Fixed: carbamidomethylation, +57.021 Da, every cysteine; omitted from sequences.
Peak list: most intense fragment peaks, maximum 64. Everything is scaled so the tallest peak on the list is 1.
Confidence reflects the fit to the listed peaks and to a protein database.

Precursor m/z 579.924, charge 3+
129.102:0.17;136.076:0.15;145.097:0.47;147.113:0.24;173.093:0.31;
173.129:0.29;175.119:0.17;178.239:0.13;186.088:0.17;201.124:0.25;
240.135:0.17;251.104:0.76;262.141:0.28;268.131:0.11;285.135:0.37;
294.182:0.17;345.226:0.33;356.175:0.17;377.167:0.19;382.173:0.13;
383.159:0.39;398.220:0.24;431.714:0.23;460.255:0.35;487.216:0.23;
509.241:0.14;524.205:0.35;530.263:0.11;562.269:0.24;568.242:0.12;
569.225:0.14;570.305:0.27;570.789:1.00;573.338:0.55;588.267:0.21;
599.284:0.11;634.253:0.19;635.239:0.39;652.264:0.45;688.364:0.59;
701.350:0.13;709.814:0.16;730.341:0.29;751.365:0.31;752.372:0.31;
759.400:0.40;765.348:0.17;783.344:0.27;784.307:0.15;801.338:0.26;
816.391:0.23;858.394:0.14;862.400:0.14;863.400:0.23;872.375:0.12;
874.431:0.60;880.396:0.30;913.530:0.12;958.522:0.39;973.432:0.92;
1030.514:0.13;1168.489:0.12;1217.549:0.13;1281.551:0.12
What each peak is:
  973.432 b8
  145.097 a2
  652.264 y5
  635.239 y5-NH3
  524.205 y4
  173.093 b2
  730.341 b6
  262.141 y2
  570.305 b5
  783.344 y12(2+)
  147.113 y1
  398.220 int. FHL
  487.216 b8(2+)
  588.267 y5-CH4SO
  377.167 y3
  634.253 y5-H2O
  765.348 y6
  129.102 y1-H2O
  356.175 int. AFH
  709.814 y11(2+)
  858.394 b7
  701.350 y6-CH4SO
  1217.549 y10-CH4SO
  1281.551 y10
Putative IDs: {"TAFHLCQDIQM(+15.99)DDK": "99%"}
Mods: oxidation on M11 | Cleavages seen: 12 of 13 | From protein: Putative serine protease K12H4.7 (K12H4.7, P34528) | Protein's organism: Caenorhabditis elegans | Observed mass: 1736.750 Da

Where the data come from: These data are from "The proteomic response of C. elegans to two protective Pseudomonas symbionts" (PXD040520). Material from Caenorhabditis elegans was analysed. Recorded for this sample: material: whole body; genotype: wild type; treatment: Escherichia coli OP50 (control); time: 12 h post L4 (young adult); medium: peptone-free medium plates. The proteins underwent trypsin digestion. Mass spectrometer Orbitrap Fusion Lumos, fragmentation HCD.